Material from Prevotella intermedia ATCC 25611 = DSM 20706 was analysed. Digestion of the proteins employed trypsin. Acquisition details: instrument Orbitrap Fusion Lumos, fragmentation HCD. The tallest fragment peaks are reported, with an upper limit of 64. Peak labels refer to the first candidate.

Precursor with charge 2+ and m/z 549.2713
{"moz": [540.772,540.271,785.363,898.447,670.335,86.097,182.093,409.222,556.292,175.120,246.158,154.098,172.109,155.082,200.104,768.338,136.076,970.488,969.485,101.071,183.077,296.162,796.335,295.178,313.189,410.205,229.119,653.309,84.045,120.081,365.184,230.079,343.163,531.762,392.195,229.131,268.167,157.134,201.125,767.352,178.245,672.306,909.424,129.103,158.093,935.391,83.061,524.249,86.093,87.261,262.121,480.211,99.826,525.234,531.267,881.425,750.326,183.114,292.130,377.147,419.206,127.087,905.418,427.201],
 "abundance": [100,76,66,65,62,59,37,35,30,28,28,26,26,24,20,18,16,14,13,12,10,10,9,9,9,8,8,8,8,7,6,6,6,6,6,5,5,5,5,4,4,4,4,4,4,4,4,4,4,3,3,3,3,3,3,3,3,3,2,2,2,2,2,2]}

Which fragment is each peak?
y(1) +R (175.120); y(2) +A (246.158); y(3) +Y (409.222); y(4) +F (556.292); y(5) +N (670.335); y(6) +D (785.363); y(7) +L (898.447); y(8) +A (969.485); b(2) +QA (200.104); b(3) +L (313.189); y(1)-NH3 (158.093); y(2)-NH3 (229.131); y(3)-NH3 (392.195); y(5)-NH3 (653.309); y(6)-H2O (767.352); y(6)-NH3 (768.338); y(7)-NH3 (881.425); b(2)-H2O (182.093); b(2)-NH3 (183.077); b(3)-H2O (295.178); b(3)-NH3 (296.162); b(4)-H2O (410.205); b(5)-H2O (524.249); b(5)-NH3 (525.234); b(6)-NH3 (672.306); b(8)-H2O (905.418); a(1) (101.071); a(2) (172.109); p-H2O 2+ (540.271); int(LD-CO) (201.125); int(LD) (229.119); int(DN) (230.079); int(NF) (262.121); int(LDN) (343.163); int(DNF) (377.147); immonium Q-NH3 (84.045); immonium L/I (86.097); immonium F (120.081); immonium Y (136.076); p-H2O 2+ isotope (540.772); y(8) isotope (970.488)

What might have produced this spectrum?
QALDNFYAR, 99%

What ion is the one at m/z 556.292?
The ion y(4) accounts for m/z 556.292: the last 4 residues (FYAR), charge 1+.

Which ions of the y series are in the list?
y1, y2, y3, y4, y5, y6, y7 and y8.

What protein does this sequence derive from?
Phosphoribosylformylglycinamidine synthase (purL, A0A2G8IAN7), residues 1079 to 1087.

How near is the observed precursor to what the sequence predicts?
Calculated m/z 549.2724 implies an error of -1.9 ppm.